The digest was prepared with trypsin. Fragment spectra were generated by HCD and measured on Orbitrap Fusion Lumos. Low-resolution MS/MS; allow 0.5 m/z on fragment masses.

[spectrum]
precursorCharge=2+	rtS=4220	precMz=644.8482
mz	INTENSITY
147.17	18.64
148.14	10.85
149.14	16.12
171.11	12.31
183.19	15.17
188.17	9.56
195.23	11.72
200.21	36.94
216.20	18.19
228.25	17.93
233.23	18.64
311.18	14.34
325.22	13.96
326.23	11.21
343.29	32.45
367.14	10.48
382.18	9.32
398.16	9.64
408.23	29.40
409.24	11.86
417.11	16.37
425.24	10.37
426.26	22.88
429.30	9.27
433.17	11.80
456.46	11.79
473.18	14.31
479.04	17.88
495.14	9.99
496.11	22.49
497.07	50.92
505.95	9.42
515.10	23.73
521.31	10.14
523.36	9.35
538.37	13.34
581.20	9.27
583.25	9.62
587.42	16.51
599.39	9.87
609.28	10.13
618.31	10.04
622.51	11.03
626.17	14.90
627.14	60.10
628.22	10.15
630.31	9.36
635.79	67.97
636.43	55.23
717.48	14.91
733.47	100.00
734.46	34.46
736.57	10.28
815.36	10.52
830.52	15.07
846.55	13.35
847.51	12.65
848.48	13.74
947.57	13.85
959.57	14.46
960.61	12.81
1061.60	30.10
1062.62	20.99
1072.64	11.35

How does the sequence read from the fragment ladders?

The precursor ion at m/z 644.8482 carries charge 2+, so its neutral mass is 1287.682 Da.

The y ladder begins at 19.018 (water plus a proton) and is read from the C-terminus:
y1 147.17: +128.15 = K/Q
y3 409.24: +262.07 = tentatively D + F, or D + M(+15.99), or M + M, or V + Y, order unknown
y4 523.36: +114.12 = N
y5 636.43: +113.07 = L/I
y6 733.47: +97.04 = P
y7 846.55: +113.08 = L/I
y8 947.57: +101.02 = T
y9 1061.60: +114.03 = N
Delta mass, final y ion to intact peptide (MH+): 227.09 = tentatively A + R, or K/Q + V, or L/I + N, order unknown

From these steps alone: (227.09 Da)NTLPLN(262.07 Da)(K/Q). L stands for leucine or isoleucine, which have the same mass.

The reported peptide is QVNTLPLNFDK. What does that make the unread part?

QV weighs 227.127, for the gap of 227.09.
FD weighs 262.095, for the gap of 262.07.
The whole peptide comes to 1287.682 Da, against 1287.682 measured.

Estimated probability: 99%
Explained peaks: y1 = 147.17; a2 = 200.21; b2 = 228.25; b3-NH3 = 325.22; y3 = 409.24; b4-H2O = 425.24; b4-NH3 = 426.26; y4 = 523.36; b5-H2O = 538.37; prec-H2O++ = 635.79; y5 = 636.43; y6 = 733.47; y6 13C = 734.46; y7 = 846.55; y8 = 947.57; y9 = 1061.60; y9 13C = 1062.62